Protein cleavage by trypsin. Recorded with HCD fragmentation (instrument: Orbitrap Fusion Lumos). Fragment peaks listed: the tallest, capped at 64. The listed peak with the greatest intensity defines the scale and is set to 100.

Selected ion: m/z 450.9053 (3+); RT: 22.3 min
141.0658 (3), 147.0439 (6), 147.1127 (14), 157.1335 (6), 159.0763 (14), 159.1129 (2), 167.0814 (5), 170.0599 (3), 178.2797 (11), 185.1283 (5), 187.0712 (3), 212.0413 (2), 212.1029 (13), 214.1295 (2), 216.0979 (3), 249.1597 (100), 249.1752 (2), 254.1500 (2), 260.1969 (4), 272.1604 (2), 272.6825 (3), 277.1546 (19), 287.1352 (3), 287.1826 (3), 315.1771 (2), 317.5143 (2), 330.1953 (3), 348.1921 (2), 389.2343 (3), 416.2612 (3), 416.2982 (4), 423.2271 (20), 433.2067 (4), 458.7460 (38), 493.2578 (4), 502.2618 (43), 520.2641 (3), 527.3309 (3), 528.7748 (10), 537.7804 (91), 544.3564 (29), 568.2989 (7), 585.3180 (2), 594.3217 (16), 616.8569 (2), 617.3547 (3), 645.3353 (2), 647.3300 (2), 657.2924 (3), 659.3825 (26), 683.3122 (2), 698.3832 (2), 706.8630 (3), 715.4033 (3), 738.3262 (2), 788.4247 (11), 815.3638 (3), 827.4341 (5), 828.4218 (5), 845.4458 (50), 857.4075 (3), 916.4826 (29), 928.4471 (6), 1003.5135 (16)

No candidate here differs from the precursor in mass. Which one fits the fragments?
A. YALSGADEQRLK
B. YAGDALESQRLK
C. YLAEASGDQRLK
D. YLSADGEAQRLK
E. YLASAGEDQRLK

Pick E, YLASAGEDQRLK. Totals of matched b and y ions: 12 for A, 6 for B, 13 for C, 10 for D and 18 for E.

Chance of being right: 0.99
Annotated peaks:
ion	m/z
y1+	147.1127
y2+	260.1969
y3+	416.2982
y4+	544.3564
y4++	272.6825
y5+	659.3825
y5++	330.1953
y6+	788.4247
y7+	845.4458
y7++	423.2271
y8+	916.4826
y8++	458.7460
y9+	1003.5135
y9++	502.2618
y10++	537.7804
y11++	594.3217
b2+	277.1546
b3+	348.1921
y4-NH3+	527.3309
y7-H2O+	827.4341
y7-NH3+	828.4218
y9-H2O++	493.2578
y10-H2O++	528.7748
y11-H2O++	585.3180
a2+	249.1597
internal AS-H2O	141.0658
internal LA-CO	157.1335
internal AS	159.0763
internal LA	185.1283
internal GE	187.0712
internal SAG	216.0979
internal LAS-H2O	254.1500
internal LAS	272.1604
internal ASAG	287.1352